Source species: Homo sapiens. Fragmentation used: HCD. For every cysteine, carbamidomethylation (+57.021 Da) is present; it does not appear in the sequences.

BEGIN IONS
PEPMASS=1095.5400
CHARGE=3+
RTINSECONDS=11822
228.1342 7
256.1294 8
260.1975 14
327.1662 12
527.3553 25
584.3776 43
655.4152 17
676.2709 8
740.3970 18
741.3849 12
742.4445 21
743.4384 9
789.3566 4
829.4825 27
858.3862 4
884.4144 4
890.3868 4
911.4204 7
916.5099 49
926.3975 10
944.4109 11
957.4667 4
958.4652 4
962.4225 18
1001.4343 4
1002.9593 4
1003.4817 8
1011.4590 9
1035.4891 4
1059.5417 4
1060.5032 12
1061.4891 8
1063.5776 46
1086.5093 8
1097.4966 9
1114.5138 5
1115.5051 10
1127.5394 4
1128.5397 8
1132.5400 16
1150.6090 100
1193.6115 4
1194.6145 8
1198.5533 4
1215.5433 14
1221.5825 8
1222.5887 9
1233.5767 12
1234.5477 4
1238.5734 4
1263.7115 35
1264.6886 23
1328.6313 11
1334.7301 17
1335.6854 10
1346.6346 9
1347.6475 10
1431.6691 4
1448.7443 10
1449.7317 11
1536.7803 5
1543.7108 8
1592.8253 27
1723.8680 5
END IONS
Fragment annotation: 228.1342: internal-GGI; 260.1975: y2; 527.3553: y5; 584.3776: y6; 655.4152: y7; 742.4445: y8; 829.4825: y9; 916.5099: y10; 944.4109: b12-18; 962.4225: b12; 1001.4343: b13-18; 1063.5776: y11; 1114.5138: b14-18; 1115.5051: b14-17; 1150.6090: y12; 1233.5767: b15; 1328.6313: b16-18; 1334.7301: y14; 1592.8253: y17; 1723.8680: y18
Top hit: NSTGGSSSGGGIGLTLGGTMGSNALSFSSSAGPGLLK - 90%
Calculated monoisotopic mass: 3283.5990 Da | Mass error: -0.3 ppm | Intensity explained: 55% | Backbone bonds with an ion: 14 of 36 | Source protein: Keratin, type II cytoskeletal 7 (KRT7, P08729) | Precursor neutral mass: 3283.598 Da | Order not shown by the fragments: N1-I12, G13-T15, L16-T19, G21-N23, A24-L25, P33-L35, L36-K37